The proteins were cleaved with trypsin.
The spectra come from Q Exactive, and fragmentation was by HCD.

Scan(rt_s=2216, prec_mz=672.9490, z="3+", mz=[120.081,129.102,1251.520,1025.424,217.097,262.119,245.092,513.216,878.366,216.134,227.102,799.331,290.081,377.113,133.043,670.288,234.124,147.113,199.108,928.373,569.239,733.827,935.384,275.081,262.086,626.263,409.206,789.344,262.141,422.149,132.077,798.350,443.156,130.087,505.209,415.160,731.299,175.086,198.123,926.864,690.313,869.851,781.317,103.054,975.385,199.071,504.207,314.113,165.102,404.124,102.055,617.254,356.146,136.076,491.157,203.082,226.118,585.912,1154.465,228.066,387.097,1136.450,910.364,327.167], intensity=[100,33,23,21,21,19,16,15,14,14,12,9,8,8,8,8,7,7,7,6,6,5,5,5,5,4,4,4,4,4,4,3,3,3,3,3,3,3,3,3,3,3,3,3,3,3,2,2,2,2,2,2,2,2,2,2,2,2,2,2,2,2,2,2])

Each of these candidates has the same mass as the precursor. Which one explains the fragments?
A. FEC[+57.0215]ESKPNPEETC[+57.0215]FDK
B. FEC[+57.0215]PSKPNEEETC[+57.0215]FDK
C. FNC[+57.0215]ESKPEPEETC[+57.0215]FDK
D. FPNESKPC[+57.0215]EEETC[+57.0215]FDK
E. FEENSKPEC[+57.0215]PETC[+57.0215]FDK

Answer C: FNC[+57.0215]ESKPEPEETC[+57.0215]FDK. Matched b and y ion counts: 12 for A, 9 for B, 18 for C, 9 for D and 8 for E.

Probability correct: 99%
Fragment ions:
F immonium	120.081
y1-H2O	129.102
y10	1251.520
y8	1025.424
b2	262.119
b2-NH3	245.092
y8^2	513.216
int SK	216.134
int PE	227.102
y6	799.331
int C[+57.0215]E	290.081
int C[+57.0215]ES	377.113
C(cam) immonium	133.043
y5	670.288
a2	234.124
y1	147.113
int PE-CO	199.108
y7	928.373
y4	569.239
y12^2	733.827
y15^2	935.384
int NC[+57.0215]	275.081
int TC[+57.0215]	262.086
y10^2	626.263
y3	409.206
y13-H2O^2	789.344
y2	262.141
b3	422.149
y13^2	798.350
y1-NH3	130.087
int C[+57.0215]ESK	505.209
int SK-H2O	198.123
b15-H2O^2	926.864
y11^2	690.313
y6-H2O	781.317
b8-NH3	975.385
y8-H2O^2	504.207
int NC[+57.0215]E	404.124
E immonium	102.055
y10-H2O^2	617.254
int EPE	356.146
int NC[+57.0215]ES	491.157
y14^3	585.912
y9	1154.465
y9-H2O	1136.450
y7-H2O	910.364